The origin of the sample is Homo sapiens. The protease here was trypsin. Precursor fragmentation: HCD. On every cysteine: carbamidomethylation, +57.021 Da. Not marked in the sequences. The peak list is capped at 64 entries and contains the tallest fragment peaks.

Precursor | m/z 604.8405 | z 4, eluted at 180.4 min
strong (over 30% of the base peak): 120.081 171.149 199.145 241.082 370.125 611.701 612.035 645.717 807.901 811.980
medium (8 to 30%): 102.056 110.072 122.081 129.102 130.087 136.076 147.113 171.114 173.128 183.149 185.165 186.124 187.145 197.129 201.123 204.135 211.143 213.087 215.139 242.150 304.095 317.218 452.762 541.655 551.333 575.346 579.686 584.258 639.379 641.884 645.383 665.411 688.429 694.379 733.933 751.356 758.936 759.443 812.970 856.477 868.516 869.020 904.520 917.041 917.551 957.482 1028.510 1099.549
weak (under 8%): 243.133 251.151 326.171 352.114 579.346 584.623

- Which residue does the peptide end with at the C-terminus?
  Lysine (K)

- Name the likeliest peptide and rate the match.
  [Gln->pyro-Glu]-QEELTPLGVHLARLPVEPHIGK (confident, 99%)

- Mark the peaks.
  Imm-E = 102.056; Imm-H = 110.072; y1-H2O = 129.102; y1-NH3 = 130.087; y1 = 147.113; y2-H2O = 186.124; y2 = 204.135; a2 = 213.087; b2 = 241.082; y3 = 317.218; internal-PVE = 326.171; b3-H2O = 352.114; b3 = 370.125; y15+++ = 541.655; y5 = 551.333; y16+++ = 579.346; b5 = 584.258; y17+++ = 611.701; y17+++ isotope = 612.035; y18+++ = 645.383; y18+++ isotope = 645.717; y12++ = 665.411; y13++ = 733.933; y15++ = 811.980; y16++ = 868.516; y16++ isotope = 869.020; y17++ = 917.041

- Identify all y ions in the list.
  y1, y2, y3, y5, y12, y13, y15, y16, y17 and y18.

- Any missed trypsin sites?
  Yes, 1; the enzyme did not cut after R13.

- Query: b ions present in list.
  b2, b3 and b5.

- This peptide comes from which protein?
  ATP-dependent DNA/RNA helicase DHX36 (DHX36, Q9H2U1), residues 683 to 704.